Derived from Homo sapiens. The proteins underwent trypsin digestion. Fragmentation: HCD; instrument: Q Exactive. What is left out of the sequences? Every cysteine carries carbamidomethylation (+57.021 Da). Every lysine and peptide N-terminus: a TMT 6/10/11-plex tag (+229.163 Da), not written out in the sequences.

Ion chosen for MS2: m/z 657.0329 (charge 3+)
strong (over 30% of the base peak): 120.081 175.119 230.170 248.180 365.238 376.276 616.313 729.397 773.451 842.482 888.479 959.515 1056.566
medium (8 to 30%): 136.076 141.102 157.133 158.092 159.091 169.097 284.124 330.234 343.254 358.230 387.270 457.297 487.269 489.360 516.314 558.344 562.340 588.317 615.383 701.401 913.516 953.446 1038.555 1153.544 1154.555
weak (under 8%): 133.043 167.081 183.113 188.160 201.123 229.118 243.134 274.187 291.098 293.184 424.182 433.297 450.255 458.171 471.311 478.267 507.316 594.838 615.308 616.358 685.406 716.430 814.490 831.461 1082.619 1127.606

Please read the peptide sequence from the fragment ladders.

The precursor has m/z 657.0329 and charge 3+, which gives a neutral mass of 1968.077 Da.

y ladder (C-terminus first), start = water + proton (19.018):
y1 175.119: +156.101 = R
y2 274.187: +99.068 = V
y3 387.270: +113.083 = L/I
y4 516.314: +129.044 = E
y5 615.383: +99.069 = V
y6 716.430: +101.047 = T
y7 773.451: +57.021 = G
y8 888.479: +115.028 = D
y9 959.515: +71.036 = A
y10 1056.566: +97.051 = P
y11 1127.606: +71.040 = A
From the last y ion to the whole peptide (MH+): 841.48 = residues not identified by this step

b series, reading in from the N-terminus, initial value a proton (1.007):
b1 358.230: +357.223 = Q with the terminal +229.16
b2 487.269: +129.039 = E
b3 616.313: +129.044 = E
b4 729.397: +113.084 = L/I
b5 842.482: +113.085 = L/I
b6 913.516: +71.034 = A

Peptide matched to the spectrum: QEELLAPADGTVELVR, computed mass 1968.073 Da. Telling L from I takes more than these masses.

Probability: 99%
Peak annotations:
729.397	b4
616.313	b3
230.170	tag ion
175.119	y1
1056.566	y10
773.451	y7
842.482	b5
888.479	y8
959.515	y9
141.102	int AP-CO
913.516	b6
487.269	b2
284.124	int PAD
701.401	a4
358.230	b1
169.097	int AP
387.270	y3
158.092	y1-NH3
588.317	a3
516.314	y4
1038.555	y10-H2O
615.383	y5
330.234	a1
243.134	int EL
229.118	int VE
1127.606	y11
274.187	y2
716.430	y6
201.123	int TV
814.490	a5
183.113	int TV-H2O